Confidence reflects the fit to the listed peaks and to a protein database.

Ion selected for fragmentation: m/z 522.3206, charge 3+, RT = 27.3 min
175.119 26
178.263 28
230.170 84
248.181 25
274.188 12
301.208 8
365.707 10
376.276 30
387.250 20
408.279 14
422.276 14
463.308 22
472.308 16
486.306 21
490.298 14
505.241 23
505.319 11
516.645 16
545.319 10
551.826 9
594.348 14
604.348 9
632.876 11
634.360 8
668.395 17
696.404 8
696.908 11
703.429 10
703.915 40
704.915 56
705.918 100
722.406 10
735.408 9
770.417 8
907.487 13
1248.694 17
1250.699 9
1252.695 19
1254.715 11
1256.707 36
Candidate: [+229.1629]-AK[+229.1629]GQQMSK[+229.1629] (99%)
Modifications: a TMT 6/10/11-plex tag on the N-terminus, a TMT 6/10/11-plex tag on K2 and a TMT 6/10/11-plex tag on K8 | Formula: C59[13C]12H124N15[15N]3O18S | Calculated mass: 1563.9375 Da | Precursor error: +1.6 ppm | Explained intensity: 30%
Matched peaks:
whole tag: 230.170
y1: 376.276
y2: 463.308
b5^2+: 486.306
prec-17^3+: 516.645
y3: 594.348
b4^2+: 422.276
y6: 907.487
y7^2+: 632.876
y4: 722.406
b6^2+: 551.826
b1: 301.208

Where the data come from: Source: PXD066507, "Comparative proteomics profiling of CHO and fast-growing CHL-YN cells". Origin (species): Cricetulus griseus. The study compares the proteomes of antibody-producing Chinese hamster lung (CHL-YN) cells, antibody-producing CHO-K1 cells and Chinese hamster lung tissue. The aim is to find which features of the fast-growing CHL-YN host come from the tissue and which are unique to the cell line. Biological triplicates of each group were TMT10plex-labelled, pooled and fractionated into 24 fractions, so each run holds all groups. Sample conditions: tmt channels: CHO-K1-IgG cells, CHL-YN-IgG cells, lung tissue (triplicates); fraction: 24. The digest was prepared with trypsin. MS2 spectra: HCD, acquired on Orbitrap Fusion Lumos.